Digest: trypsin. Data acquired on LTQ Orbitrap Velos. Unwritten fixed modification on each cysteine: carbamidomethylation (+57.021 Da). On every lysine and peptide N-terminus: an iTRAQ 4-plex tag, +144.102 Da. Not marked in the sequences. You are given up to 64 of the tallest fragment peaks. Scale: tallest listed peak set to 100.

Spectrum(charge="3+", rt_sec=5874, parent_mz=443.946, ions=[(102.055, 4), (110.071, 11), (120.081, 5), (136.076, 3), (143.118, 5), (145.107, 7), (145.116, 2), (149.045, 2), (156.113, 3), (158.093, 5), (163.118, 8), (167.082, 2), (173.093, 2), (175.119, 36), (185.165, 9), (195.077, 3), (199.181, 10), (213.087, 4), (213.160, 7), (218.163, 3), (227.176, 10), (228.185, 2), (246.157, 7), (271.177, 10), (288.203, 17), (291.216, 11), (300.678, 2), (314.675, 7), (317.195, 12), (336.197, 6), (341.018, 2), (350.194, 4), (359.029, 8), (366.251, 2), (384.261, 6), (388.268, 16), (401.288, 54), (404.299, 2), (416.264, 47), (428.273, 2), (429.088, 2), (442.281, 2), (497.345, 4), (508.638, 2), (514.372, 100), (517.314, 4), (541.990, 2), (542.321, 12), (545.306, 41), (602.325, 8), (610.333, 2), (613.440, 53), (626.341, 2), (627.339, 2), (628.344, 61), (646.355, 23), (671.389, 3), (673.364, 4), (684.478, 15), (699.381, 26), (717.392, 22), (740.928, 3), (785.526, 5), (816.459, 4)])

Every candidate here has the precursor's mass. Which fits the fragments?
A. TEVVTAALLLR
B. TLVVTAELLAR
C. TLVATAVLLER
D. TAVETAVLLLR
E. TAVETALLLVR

TAVETAVLLLR, listed as D.

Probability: 0.99
Fragment annotation:
102.055 → immonium E
145.107 → intact tag
158.093 → y(1)-17
173.093 → internal TA
175.119 → y(1)
185.165 → internal VL-28
199.181 → internal LL-28
213.160 → internal VL
218.163 → a(1)
227.176 → internal LL
246.157 → b(1)
271.177 → y(2)-17
288.203 → y(2)
317.195 → b(2)
384.261 → y(3)-17
388.268 → a(3)
401.288 → y(3)
416.264 → b(3)
497.345 → y(4)-17
514.372 → y(4)
517.314 → a(4)
545.306 → b(4)
613.440 → y(5)
628.344 → b(5)-18
646.355 → b(5)
684.478 → y(6)
699.381 → b(6)-18
717.392 → b(6)
785.526 → y(7)
816.459 → b(7)